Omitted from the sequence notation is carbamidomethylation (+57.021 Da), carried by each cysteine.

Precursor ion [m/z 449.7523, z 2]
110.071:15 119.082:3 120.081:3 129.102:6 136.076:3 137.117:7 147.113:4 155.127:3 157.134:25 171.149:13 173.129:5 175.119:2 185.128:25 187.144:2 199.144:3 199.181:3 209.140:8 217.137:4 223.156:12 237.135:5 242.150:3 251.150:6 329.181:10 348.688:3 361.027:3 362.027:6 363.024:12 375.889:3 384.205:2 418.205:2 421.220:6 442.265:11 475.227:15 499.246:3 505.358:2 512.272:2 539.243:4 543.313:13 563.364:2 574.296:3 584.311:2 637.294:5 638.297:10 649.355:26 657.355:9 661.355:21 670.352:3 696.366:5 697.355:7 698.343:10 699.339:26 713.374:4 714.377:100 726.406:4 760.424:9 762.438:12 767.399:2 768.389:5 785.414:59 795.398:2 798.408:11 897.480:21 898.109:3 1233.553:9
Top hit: LAGNTLGSR(+10)
Certainty: near certain
Error: -0.8 ppm | Matched intensity: 45% | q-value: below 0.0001 | From protein: E3 ubiquitin-protein ligase UBR5 (UBR5, O95071) | Species: Homo sapiens
Fragment assignments: 329.181 is y3, 442.265 is y4, 543.313 is y5, 657.355 is y6, 785.414 is y8, 185.128 is b2, 242.150 is b3, 714.377 is b8, 348.688 is y7-H2O 2+, 767.399 is y8-H2O, 768.389 is y8-NH3, 384.205 is y8-H2O 2+, 696.366 is b8-H2O, 697.355 is b8-NH3, 157.134 is a2

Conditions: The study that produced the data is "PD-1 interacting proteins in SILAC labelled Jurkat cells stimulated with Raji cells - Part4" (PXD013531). organism=Homo sapiens. Recorded for this sample: strain: Jurkat T cells with heavy-labelled Raji B cells; material: PD-1-OST affinity-purified complexes from cell lysate; extract: Strep-Tactin affinity purification. Proteolysis was carried out with trypsin. Instrument of acquisition: Orbitrap Fusion Lumos. Where isotope peaks gave a fragment's charge, it was converted to its singly charged m/z.